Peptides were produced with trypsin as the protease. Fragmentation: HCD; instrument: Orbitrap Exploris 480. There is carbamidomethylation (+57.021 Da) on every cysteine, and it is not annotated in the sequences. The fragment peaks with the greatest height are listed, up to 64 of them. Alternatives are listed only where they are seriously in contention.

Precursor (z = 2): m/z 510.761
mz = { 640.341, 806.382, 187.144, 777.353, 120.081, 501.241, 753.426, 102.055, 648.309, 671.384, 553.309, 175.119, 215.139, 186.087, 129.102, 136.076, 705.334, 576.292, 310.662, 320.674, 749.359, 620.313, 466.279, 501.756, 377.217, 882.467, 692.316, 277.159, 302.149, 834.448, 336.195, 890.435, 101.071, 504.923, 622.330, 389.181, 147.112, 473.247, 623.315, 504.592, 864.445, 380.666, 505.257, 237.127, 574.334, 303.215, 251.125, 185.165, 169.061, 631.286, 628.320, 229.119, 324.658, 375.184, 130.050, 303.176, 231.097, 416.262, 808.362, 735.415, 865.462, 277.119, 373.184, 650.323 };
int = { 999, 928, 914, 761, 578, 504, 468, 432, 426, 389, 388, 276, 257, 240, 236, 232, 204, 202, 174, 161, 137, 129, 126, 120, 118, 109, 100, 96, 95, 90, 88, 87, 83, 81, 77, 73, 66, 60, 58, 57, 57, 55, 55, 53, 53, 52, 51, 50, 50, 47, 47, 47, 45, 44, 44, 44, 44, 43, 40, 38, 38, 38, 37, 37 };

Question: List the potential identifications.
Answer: TLTECIQR
Estimated confidence: almost certain

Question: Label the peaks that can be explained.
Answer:
101.07,Imm-Q
102.06,Imm-E
175.12,y1
187.14,a2
215.14,b2
303.18,y2
416.26,y3
501.76,precursor-H2O 2+
576.29,y4
705.33,y5
806.38,y6
Likely also present: SREQFELSSYKR, 3+, precursor 510.59. Ions: y2 303.22, b3 373.18, y3 466.28, b4 501.24, y4 553.31, y5 640.34, b5 648.31, y6 753.43, b6 777.35, y7 882.47, b7 890.44